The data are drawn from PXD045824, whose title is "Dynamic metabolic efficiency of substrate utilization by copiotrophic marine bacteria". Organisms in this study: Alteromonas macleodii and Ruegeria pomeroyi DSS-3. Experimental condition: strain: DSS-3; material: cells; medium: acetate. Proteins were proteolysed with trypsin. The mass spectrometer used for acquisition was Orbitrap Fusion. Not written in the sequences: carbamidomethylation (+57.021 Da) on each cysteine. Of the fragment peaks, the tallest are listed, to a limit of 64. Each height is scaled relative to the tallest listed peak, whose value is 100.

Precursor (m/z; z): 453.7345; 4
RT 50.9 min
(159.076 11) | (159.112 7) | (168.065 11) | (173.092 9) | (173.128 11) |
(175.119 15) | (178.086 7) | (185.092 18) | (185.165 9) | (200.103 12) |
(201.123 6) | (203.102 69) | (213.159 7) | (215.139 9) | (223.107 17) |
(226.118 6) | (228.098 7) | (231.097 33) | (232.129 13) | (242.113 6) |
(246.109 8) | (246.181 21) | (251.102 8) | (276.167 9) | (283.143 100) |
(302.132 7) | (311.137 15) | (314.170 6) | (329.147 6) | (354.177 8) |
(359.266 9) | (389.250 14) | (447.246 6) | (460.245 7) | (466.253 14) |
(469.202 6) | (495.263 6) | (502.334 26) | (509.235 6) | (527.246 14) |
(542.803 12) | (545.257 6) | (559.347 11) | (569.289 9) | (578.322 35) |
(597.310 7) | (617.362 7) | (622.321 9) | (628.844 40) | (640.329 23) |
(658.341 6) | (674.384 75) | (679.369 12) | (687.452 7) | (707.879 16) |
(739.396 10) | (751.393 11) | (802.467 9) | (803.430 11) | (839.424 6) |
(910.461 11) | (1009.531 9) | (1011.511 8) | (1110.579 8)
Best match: FYSGTTAD[Dehydrated]GKDKAELVK
Estimated probability: 80%
Alternatives: none in contention
Explained peaks:
283.14 a2
628.84 y12^2+
578.32 y11^2+
246.18 y2
707.88 y14^2+
311.14 b2
679.37 y13^2+
542.80 y10^2+
751.39 y15^2+
559.35 y5
359.27 y3
802.47 y7
246.11 internal SGT
354.18 internal AD[Dehydrated]GK
228.10 internal SGT-18
314.17 internal AEL